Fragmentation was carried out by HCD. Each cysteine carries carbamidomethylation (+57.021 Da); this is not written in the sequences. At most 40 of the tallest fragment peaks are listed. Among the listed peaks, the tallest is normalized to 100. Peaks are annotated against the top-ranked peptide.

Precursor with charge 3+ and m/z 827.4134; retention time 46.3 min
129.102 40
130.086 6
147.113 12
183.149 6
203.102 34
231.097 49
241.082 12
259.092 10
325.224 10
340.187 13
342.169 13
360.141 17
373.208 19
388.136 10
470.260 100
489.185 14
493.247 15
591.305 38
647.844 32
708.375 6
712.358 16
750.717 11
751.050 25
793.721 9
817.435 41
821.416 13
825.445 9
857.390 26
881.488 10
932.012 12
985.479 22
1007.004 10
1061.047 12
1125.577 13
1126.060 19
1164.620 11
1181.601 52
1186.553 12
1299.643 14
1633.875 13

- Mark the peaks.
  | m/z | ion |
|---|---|
| 129.102 | y1-H2O |
| 130.086 | y1-NH3 |
| 147.113 | y1 |
| 203.102 | a2 |
| 231.097 | b2 |
| 241.082 | internal-EE-H2O |
| 259.092 | internal-EE |
| 325.224 | internal-PVK |
| 340.187 | internal-PIE |
| 360.141 | b3 |
| 373.208 | y3 |
| 388.136 | internal-EEE |
| 470.260 | y4 |
| 489.185 | b4 |
| 493.247 | y8(2+) |
| 591.305 | y10(2+) |
| 647.844 | y11(2+) |
| 712.358 | y12(2+) |
| 750.717 | y19(3+) |
| 751.050 | y19(3+) 13C |
| 817.435 | y14(2+) |
| 821.416 | p-H2O(3+) |
| 857.390 | y7 |
| 881.488 | y15(2+) |
| 932.012 | y16(2+) |
| 985.479 | y8 |
| 1061.047 | y18(2+) |
| 1125.577 | y19(2+) |
| 1181.601 | y10 |
| 1186.553 | b10 |
| 1299.643 | b11 |
| 1633.875 | y14 |

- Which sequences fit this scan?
  #1 TEEEETKPIELPVKEEEPPEK | 99%